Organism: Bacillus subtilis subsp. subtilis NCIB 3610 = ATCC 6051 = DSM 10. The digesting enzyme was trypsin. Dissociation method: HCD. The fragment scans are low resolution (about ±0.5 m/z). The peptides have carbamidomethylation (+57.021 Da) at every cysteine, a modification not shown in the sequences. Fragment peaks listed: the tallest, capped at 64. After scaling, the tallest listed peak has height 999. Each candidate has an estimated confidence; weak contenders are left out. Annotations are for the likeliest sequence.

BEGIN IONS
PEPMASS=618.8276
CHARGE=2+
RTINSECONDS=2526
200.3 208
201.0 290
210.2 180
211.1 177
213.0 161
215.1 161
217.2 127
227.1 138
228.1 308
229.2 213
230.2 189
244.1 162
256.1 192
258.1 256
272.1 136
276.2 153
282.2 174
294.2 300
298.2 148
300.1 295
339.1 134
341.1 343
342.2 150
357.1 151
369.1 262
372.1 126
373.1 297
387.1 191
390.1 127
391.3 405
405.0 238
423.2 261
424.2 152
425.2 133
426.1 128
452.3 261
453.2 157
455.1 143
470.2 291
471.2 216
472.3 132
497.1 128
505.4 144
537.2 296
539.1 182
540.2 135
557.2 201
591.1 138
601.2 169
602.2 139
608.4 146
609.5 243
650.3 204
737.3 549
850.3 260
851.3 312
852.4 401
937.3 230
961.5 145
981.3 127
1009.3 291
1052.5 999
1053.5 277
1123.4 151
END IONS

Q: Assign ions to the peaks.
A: 294.2 = y2 +FK, 423.2 = y3 +E, 650.3 = y5 +NI, 737.3 = y6 +S, 850.3 = y7 +I, 937.3 = y8 +S, 1052.5 = y9 +D, 300.1 = b3 +ALD, 387.1 = b4 +S, 276.2 = y2-H2O, 282.2 = b3-H2O, 272.1 = a3, 369.1 = b4-H2O or y6^2, 1053.5 = y9+i

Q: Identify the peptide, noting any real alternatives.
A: ALDSISNIEFK [almost certain]

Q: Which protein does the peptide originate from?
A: Uncharacterized HTH-type transcriptional regulator YybA (yybA, P37503), residues 14 to 24.

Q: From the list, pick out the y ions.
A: y2, y3, y5, y6, y7, y8 and y9.